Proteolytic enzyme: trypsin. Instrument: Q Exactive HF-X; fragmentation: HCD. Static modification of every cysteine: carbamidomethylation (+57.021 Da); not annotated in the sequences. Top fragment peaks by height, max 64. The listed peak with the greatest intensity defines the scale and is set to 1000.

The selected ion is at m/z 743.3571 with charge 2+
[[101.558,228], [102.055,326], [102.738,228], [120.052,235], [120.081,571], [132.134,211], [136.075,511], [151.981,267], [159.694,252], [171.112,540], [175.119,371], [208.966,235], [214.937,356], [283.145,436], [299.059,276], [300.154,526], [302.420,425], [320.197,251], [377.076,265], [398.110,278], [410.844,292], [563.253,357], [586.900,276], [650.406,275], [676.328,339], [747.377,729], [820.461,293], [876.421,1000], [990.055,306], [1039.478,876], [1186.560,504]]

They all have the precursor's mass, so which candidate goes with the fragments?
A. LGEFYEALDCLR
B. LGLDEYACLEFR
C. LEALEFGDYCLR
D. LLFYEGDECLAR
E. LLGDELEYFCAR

Answer: A
Per candidate, the matched b and y ions number 8 for A, 2 for B, 1 for C, 1 for D and 1 for E.

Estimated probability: 99%
Marked peaks:
immonium E: 102.055
immonium F: 120.081
immonium Y: 136.075
b2: 171.112
y1: 175.119
b3: 300.154
y4: 563.253
y6: 747.377
y7: 876.421
y8: 1039.478
y9: 1186.560